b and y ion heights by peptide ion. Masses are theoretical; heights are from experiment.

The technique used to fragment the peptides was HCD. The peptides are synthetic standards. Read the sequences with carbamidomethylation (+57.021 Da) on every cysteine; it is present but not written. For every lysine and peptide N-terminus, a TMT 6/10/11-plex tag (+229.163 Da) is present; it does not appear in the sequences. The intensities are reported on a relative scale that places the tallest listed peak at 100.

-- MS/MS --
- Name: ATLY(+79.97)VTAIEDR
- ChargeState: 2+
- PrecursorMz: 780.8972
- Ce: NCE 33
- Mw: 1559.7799
Mass,int,Annotation
1386.676,26,b10
1271.649,16,b9
1260.587,28,y10
1159.539,13,y9
1142.606,17,b8
1046.455,11,y8
1029.522,21,b7
958.485,8,b6
857.437,16,b5
803.426,10,y7
758.369,22,b4
704.357,13,y6
603.310,13,y5
532.273,20,y4
515.339,18,b3
419.188,25,y3
402.255,29,b2
301.207,56,b1
290.146,67,y2
175.119,100,y1

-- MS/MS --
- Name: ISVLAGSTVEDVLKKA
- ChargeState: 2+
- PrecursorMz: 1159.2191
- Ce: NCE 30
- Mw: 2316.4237
Mass,int,Annotation
1676.000,33,y12
1604.962,39,y11
1460.909,18,y9
1301.715,33,b11
1260.793,15,y7
1186.688,24,b10
1114.695,100,b15++
1016.723,76,y5
988.096,18,y15++
917.655,30,y4
857.529,27,b7
804.571,33,y3
770.497,24,b6
713.476,73,b5
642.439,85,b4
529.355,61,b3
447.313,33,y2
430.286,36,b2
343.254,45,b1

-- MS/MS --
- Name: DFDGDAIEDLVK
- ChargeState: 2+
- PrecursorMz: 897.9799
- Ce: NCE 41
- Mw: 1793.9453
Mass,int,Annotation
1450.763,2,y11
1419.684,3,b11
1320.616,8,b10
1303.694,1,y10
1207.532,44,b9
1188.667,7,y9
1131.646,1,y8
1092.505,10,b8
1016.619,10,y7
963.462,17,b7
945.582,5,y6
850.378,49,b6
832.498,11,y5
779.341,100,b5
703.455,14,y4
664.314,9,b4
607.292,72,b3
588.428,40,y3
492.266,14,b2
475.344,24,y2
376.276,68,y1
345.197,61,b1

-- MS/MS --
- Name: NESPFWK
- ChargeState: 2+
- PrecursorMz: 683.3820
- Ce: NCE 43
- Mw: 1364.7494
Mass,int,Annotation
1022.551,3,y6
990.488,5,b6
893.508,13,y5
806.476,41,y4
804.409,24,b5
709.423,12,y3
657.341,5,b4
562.355,58,y2
560.288,70,b3
473.256,100,b2
376.276,82,y1
344.213,72,b1

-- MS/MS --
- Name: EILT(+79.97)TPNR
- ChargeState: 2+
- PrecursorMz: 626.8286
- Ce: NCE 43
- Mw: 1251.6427
Mass,int,Annotation
585.381,22,b3
487.262,12,y4
472.297,57,b2
386.215,27,y3
359.213,100,b1
289.162,3,y2
175.119,71,y1

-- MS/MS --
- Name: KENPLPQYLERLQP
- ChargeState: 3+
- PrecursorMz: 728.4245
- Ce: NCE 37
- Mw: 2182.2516
Mass,int,Annotation
1353.753,5,y11
1256.700,3,y10
1143.616,76,y9
1046.563,13,y8
1040.651,7,b5
927.566,3,b4
918.504,12,y7
835.980,2,b10++
830.514,13,b3
755.441,6,y6
716.471,4,b2
714.916,4,b8++
642.357,4,y5
633.385,10,b7++
587.428,4,b1
572.311,3,y9++
569.355,1,b6++
520.829,69,b5++
513.314,7,y4
464.287,93,b4++
415.760,100,b3++
358.739,21,b2++
294.218,4,b1++
116.071,5,y1

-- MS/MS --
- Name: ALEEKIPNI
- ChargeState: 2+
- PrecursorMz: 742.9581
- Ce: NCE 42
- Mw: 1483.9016
Mass,int,Annotation
1184.709,1,y8
1142.719,2,b6
1071.625,3,y7
1029.635,8,b5
942.582,4,y6
813.540,4,y5
677.411,10,b8++
672.377,40,b4
620.389,3,b7++
571.863,31,b6++
543.334,37,b3
515.321,100,b5++
456.282,2,y4
414.291,28,b2
343.198,22,y3
301.207,56,b1
246.145,11,y2

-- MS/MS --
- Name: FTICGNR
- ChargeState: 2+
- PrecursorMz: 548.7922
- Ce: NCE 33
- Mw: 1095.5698
Mass,int,Annotation
922.465,39,b6
808.422,31,b5
751.401,43,b4
720.346,63,y6
619.298,19,y5
591.370,90,b3
506.214,17,y4
478.286,71,b2
377.239,54,b1
346.183,17,y3
289.162,5,y2
175.119,100,y1

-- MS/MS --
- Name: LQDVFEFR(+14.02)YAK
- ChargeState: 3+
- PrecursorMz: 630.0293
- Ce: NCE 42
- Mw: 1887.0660
Mass,int,Annotation
1203.672,3,y7
1108.588,5,b7
961.519,22,b6
832.477,23,b5
709.388,4,y9++
685.408,38,b4
651.874,19,y8++
610.376,63,y3
586.340,100,b3
528.806,2,y6++
471.313,49,b2
464.284,42,y5++
447.313,49,y2
390.750,2,y4++
376.276,34,y1
343.254,57,b1

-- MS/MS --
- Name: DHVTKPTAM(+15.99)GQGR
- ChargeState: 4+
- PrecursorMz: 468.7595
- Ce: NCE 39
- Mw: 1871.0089
Mass,int,Annotation
833.393,4,y8
736.341,4,y7
682.372,3,b4
654.887,3,b8++
646.353,6,y10++
635.293,6,y6
619.369,3,b7++
595.829,3,y9++
581.324,9,b3
520.319,34,b5++
482.256,100,b2
436.927,1,b8+++
417.220,33,y4
379.566,2,b6+++
360.199,4,y3
347.215,16,b5+++
345.197,40,b1
341.690,11,b4++
291.166,7,b3++
282.632,1,y5++
241.632,25,b2++
232.140,6,y2
175.119,9,y1